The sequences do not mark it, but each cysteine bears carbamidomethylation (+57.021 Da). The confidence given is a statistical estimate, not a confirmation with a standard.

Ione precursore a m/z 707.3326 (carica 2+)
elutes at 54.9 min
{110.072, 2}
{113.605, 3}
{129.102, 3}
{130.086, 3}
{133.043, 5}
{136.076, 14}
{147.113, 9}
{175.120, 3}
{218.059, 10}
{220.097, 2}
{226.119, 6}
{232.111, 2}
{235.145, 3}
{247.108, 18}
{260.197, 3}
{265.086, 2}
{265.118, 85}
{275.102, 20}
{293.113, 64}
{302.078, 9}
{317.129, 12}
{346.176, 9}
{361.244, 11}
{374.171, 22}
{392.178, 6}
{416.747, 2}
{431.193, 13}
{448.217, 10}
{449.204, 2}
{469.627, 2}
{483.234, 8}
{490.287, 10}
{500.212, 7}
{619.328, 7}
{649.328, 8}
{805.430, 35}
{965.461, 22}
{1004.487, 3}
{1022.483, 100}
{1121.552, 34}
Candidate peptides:
- EYVGCVSEETLK (0.99)
PTMs: only the fixed ones; Elemental formula: C60H96N14O23S; Monoisotopic mass: 1412.6493 Da; Error: +0.9 ppm; Share of listed intensity explained: 85%; Backbone bonds with an ion: 9 of 11; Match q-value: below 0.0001; Stretches of unproven order: E1-Y2, V6-S7
Ion assignments: 1022.483 = y(9); 265.118 = a(2); 293.113 = b(2); 805.430 = y(7); 1121.552 = y(10); 965.461 = y(8); 374.171 = b(3)-H2O; 275.102 = b(2)-H2O; 136.076 = imm Y; 431.193 = b(4)-H2O; 317.129 = int. VGC; 361.244 = y(3); 218.059 = int. GC; 490.287 = y(4); 147.113 = y(1); 483.234 = y(8)^2; 619.328 = y(5); 392.178 = b(3); 133.043 = imm C(cam); 260.197 = y(2); 129.102 = y(1)-H2O; 130.086 = y(1)-NH3; 449.204 = b(4)

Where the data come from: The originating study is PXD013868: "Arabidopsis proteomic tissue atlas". The specimen is from Arabidopsis thaliana. Tissues homogenized, trypsin digested; full proteome fractionated by hydrophilic strong anion exchange (24 fractions), phosphopeptides IMAC-enriched and basic RP fractionated; native SEC (Superose 6, 80 fractions); DDA on Q Exactive HF. Conditions of this sample: strain: Columbia-0; genotype: wild type. Peptides were produced with trypsin as the protease. Acquisition details: instrument Q Exactive HF, fragmentation HCD.